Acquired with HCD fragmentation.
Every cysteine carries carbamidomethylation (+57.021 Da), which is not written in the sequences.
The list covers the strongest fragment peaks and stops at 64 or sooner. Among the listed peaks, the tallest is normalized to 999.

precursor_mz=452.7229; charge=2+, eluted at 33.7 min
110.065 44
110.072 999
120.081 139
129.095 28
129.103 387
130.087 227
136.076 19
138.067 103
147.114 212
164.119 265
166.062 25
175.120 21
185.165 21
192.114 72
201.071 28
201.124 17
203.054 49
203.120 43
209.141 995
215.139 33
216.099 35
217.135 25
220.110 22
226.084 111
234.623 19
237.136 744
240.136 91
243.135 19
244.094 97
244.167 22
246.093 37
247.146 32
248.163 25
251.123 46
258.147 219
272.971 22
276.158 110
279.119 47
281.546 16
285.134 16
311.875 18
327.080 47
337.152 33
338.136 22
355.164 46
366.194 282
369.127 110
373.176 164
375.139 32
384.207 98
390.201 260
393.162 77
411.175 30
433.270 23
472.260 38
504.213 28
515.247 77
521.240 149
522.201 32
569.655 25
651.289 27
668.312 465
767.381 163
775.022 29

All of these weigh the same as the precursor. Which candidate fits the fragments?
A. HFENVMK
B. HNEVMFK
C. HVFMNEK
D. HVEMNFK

C - HVFMNEK. Per candidate, the matched b and y ions number 3 for A, 2 for B, 9 for C and 4 for D.

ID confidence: high
Peak annotations:
110.072  imm(H)
120.081  imm(F)
129.103  y1-H2O
130.087  y1-NH3
147.114  y1
209.141  a2
216.099  internal NE-CO
226.084  internal NE-H2O
237.136  b2
244.094  internal NE
246.093  internal MN
247.146  internal VF
251.123  internal FM-CO
258.147  y2-H2O
276.158  y2
279.119  internal FM
366.194  b3-H2O
373.176  y3-NH3
375.139  internal MNE
384.207  b3
390.201  y3
393.162  internal FMN
504.213  y4-NH3
515.247  b4
521.240  y4
651.289  y5-NH3
668.312  y5
767.381  y6